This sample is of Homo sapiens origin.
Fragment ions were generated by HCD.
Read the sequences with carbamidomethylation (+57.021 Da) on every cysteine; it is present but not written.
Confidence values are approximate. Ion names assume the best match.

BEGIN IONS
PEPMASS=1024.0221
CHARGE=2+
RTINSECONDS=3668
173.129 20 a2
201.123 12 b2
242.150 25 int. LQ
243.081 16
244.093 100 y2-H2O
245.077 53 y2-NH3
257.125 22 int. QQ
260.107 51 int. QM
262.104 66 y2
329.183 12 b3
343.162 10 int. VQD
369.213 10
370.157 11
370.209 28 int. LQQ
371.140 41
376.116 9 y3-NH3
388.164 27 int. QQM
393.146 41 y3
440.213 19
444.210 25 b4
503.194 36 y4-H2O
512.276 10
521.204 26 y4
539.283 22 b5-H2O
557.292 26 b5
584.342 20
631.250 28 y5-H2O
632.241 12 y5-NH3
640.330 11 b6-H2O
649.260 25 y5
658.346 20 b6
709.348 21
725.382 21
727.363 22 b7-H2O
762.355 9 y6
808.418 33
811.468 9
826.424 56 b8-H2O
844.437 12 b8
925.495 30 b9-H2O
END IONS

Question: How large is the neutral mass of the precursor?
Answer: (m/z − 1.00728) × 2 = 2046.030 Da.

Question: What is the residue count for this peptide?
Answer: 18 residues in total.

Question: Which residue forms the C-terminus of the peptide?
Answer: It is aspartate (D).

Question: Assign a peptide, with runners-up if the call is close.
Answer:
- TVQDLTSVVQTLLQQMQD, probability 99%

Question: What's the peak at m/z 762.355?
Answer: m/z 762.355 is assigned as y6, that is, the last 6 residues (LQQMQD), charge 1+.

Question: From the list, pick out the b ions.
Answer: b2, b3, b4, b5, b6 and b8.

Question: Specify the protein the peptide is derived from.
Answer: Heat shock factor-binding protein 1 (HSBP1, O75506), residues 8 to 25.

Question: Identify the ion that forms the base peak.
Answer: The annotation at m/z 244.093 is y2-H2O, which stands for the last 2 residues (QD), charge 1+ after loss of water.